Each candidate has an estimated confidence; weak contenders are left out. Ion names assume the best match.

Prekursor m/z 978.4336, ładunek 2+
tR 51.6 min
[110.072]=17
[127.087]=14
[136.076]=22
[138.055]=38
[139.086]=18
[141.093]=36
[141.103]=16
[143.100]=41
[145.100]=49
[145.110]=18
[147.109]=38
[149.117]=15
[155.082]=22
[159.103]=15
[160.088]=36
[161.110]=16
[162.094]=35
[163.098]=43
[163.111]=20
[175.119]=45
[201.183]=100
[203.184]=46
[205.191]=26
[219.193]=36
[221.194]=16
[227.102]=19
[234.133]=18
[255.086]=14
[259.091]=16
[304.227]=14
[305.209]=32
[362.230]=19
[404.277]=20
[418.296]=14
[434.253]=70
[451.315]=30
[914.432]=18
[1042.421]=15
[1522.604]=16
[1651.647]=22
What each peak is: 136.08 [immonium Y], 175.12 [y1+], 305.21 [whole tag], 434.25 [b1+], 914.43 [b5+], 1042.42 [y8+], 1522.60 [y12+]
Proposed peptide: [+304.2054]-ETSYEMMMQC[+57.0215]VSR [0.90]
Modifications: an iTRAQ 8-plex tag on the N-terminus and carbamidomethylation on C10; Molecular formula: C72[13C]7H130N21[15N]O27S4; Precursor mass error: -1.9 ppm; Share of listed intensity explained: 20%; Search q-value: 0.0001; Protein: Mitochondrial carrier homolog 1 (MTCH1, Q9NZJ7); Position in protein: 197-209; Organism: Homo sapiens

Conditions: The sample originates from Homo sapiens. Conditions of this sample: material: uterosacral ligament connective tissue. enzyme=trypsin. Instrument of acquisition: Q Exactive.